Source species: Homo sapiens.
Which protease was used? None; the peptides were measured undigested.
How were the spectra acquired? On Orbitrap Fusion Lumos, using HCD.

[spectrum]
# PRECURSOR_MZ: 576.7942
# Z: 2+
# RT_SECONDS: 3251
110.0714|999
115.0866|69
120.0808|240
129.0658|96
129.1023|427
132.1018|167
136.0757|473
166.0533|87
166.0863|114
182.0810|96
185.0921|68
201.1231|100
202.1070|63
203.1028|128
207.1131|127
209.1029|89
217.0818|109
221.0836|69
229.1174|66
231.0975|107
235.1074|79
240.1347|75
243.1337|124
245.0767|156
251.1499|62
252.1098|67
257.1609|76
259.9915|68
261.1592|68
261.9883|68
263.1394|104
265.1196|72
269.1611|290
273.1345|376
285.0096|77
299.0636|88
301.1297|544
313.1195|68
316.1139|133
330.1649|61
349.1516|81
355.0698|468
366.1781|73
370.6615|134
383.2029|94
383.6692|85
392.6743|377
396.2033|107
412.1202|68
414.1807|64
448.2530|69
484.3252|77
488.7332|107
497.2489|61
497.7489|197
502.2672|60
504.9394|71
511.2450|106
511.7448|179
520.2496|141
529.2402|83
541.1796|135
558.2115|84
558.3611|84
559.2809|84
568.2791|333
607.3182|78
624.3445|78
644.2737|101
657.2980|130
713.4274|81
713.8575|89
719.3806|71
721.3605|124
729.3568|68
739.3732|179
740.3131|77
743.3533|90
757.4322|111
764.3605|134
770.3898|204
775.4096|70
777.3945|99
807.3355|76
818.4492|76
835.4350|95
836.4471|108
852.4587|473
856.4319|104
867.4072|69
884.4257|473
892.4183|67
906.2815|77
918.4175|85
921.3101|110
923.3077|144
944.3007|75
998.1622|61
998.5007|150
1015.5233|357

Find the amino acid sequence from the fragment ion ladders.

Taking the precursor at m/z 576.7942 with its charge of 2+, we get a neutral mass of 1151.574 Da.

The y-ion series, read from the C-terminus, with a start of 19.018 (water plus a proton):
y1 132.1018: +113.0840 = L/I
y2 269.1611: +137.0593 = H
y3 383.2029: +114.0418 = N
y5 624.3445: +241.1416 = a gap consistent with L/I + Q
y6 739.3732: +115.0287 = D
y7 852.4587: +113.0855 = L/I
y8 1015.5233: +163.0646 = Y
From the end of the y ladder to the whole peptide (MH+): 137.06 = H

From the N-terminus, the b series, with one proton (1.007) as its origin:
b2 301.1297: +300.1224 = a gap consistent with H + Y, or N + W
b4 529.2402: +228.1105 = a gap consistent with D + L/I, or E + V, or M + P
b5 657.2980: +128.0578 = Q
b6 770.3898: +113.0918 = L/I
b7 884.4257: +114.0359 = N
Last b -> MH+ - H2O (whole peptide): 250.14 = a gap consistent with H + L/I

For the matched peptide, HYLDQLNHI, the calculated mass is 1151.572 Da. The ladders do not distinguish L from I.

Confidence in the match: firm, 99%
Fragment assignments:
110.07  Imm-H
301.13  b2
136.08  Imm-Y
852.46  y7
884.43  b7
273.13  a2
1015.52  y8
568.28  precursor-NH3^2+
269.16  y2
770.39  b6
739.37  y6
132.10  y1
998.50  y8-NH3
657.30  b5
721.36  y6-H2O
396.20  b3-H2O
511.25  b8^2+
856.43  a7
201.12  internal-LD-CO
835.44  y7-NH3
383.20  y3
529.24  b4
607.32  y5-NH3
624.34  y5
240.13  y4-NH3^2+
366.18  y3-NH3
867.41  b7-NH3
252.11  internal-NH
229.12  internal-LD
251.15  y2-H2O